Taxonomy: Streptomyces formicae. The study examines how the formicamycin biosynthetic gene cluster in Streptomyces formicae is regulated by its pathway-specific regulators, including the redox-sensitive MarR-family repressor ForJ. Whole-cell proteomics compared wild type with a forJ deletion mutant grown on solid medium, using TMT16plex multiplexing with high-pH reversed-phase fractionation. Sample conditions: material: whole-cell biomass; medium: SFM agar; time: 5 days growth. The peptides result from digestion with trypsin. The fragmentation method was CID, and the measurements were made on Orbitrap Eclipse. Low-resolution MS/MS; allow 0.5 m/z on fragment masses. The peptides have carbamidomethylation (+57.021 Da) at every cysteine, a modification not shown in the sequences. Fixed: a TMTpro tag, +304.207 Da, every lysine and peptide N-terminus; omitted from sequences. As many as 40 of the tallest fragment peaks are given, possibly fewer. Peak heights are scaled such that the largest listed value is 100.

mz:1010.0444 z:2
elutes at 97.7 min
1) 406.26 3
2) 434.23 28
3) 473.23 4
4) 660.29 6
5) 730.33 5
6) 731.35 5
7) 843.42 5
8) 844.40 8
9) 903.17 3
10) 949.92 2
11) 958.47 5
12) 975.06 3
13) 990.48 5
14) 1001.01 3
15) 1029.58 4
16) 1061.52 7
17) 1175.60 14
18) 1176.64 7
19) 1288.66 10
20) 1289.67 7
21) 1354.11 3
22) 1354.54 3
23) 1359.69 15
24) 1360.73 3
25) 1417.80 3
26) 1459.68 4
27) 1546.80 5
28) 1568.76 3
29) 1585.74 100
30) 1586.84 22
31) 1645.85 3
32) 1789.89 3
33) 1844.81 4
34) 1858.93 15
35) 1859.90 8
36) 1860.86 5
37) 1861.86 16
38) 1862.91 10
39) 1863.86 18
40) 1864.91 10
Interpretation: EPEALNAFLQEVGAAR 99%
Chemical formula: C83[13C]7H144N22[15N]2O28
Precursor mass error: -0.7 ppm
Cleavages seen: 12 of 15
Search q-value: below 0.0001
From protein: Acyl-CoA dehydrogenase (KY5_6350c, A0A291QII2)
Position in protein: 441-456
Precursor neutral mass: 2018.074 Da
Peak assignments: a1 (406.26), b1 (434.23), y5 (473.23), b3 (660.29), y7 (730.33), b4 (731.35), y8 (843.42), b5 (844.40), b6 (958.47), y9 (990.48), precursor-H2O++ (1001.01), b7 (1029.58), y10 (1061.52), y11 (1175.60), y12 (1288.66), b9 (1289.67), y13 (1359.69), y13 isotope (1360.73), b10 (1417.80), b11 (1546.80), y15-NH3 (1568.76), y15 (1585.74), y15 isotope (1586.84), b12 (1645.85), b15 (1844.81)